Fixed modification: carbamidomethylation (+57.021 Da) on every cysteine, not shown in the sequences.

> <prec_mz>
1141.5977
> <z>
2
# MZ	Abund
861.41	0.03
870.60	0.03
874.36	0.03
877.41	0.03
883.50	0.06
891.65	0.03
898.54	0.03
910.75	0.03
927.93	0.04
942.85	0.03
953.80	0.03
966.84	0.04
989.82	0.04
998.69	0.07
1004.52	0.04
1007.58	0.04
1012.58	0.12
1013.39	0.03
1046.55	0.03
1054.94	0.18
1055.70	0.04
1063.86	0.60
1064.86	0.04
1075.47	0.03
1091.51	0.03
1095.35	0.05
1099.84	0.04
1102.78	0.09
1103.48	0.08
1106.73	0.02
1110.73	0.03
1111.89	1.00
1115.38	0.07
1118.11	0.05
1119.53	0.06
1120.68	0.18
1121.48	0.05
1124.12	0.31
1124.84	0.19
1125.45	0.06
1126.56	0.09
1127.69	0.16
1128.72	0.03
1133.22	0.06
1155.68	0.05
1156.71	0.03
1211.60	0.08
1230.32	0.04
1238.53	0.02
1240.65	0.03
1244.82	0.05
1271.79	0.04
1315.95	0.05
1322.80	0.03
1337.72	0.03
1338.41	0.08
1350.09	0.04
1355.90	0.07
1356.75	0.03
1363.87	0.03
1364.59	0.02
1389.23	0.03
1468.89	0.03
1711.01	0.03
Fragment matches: none
Match: not identified
Precursor neutral mass: 2281.181 Da

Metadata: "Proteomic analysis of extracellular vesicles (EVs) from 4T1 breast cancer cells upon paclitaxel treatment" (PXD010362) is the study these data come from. Organism(s): Mus musculus. Note that the instrument was LTQ Orbitrap Elite. Fragment m/z values are accurate only to about 0.5.